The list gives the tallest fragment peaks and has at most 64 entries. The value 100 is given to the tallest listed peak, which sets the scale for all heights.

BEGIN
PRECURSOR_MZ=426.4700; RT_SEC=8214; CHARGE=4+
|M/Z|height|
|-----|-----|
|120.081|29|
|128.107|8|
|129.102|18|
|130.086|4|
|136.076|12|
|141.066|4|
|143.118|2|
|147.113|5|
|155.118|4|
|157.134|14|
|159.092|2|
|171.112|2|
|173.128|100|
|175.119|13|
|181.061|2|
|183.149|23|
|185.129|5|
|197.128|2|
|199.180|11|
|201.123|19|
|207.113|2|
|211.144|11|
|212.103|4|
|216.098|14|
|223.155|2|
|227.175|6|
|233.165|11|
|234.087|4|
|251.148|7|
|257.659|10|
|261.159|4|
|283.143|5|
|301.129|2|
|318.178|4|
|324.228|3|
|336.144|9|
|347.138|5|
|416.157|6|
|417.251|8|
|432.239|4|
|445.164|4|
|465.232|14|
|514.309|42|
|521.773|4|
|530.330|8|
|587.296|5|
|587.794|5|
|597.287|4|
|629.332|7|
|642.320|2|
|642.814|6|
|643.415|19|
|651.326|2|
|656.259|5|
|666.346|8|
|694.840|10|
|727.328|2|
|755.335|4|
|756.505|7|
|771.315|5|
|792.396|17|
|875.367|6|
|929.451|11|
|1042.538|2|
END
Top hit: SLLSQMLHYDPNKR picked at isotope +1, probability 85% or something unlisted, probability 15%
Chemical formula: C74H120N22O22S
Theoretical neutral mass: 1700.8668 Da
Matched intensity: 57%
Bonds covered: 11 of 13
From protein: Cyclin-dependent kinase 2 (CDK2, P24941)
Protein positions: 261-274
Order not shown by the fragments: S1-L2, N12-K13
Annotated peaks: 175.12 -> y1 +R | 417.25 -> y3 +NK | 514.31 -> y4 +P | 257.66 -> y4++ | 629.33 -> y5 +D | 792.40 -> y6 +Y | 929.45 -> y7 +H | 465.23 -> y7++ | 1042.54 -> y8 +L | 521.77 -> y8++ | 587.30 -> y9++ +M | 651.33 -> y10++ +Q | 694.84 -> y11++ +S | 201.12 -> b2 +SL | 642.81 -> y10-NH3++ | 642.32 -> b6-H2O | 173.13 -> a2 | 199.18 -> int LL-CO | 212.10 -> int PN | 216.10 -> int SQ | 223.16 -> int LH-CO | 227.18 -> int LL | 251.15 -> int LH | 301.13 -> int HY | 347.14 -> int SQM | 416.16 -> int HYD | 136.08 -> imm Y | 587.79 -> y9++ isotope

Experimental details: Source organism: Homo sapiens. The sample: strain: OVISE; material: cultured cells; genotype: ARID1A mutant with tet-inducible wild-type ARID1A; treatment: doxycycline (ARID1A induction); dose: 1 µg/ml; time: 96 h; medium: RPMI 1640 with 10% fetal calf serum. Digested with trypsin. The experiment used HCD for fragmentation.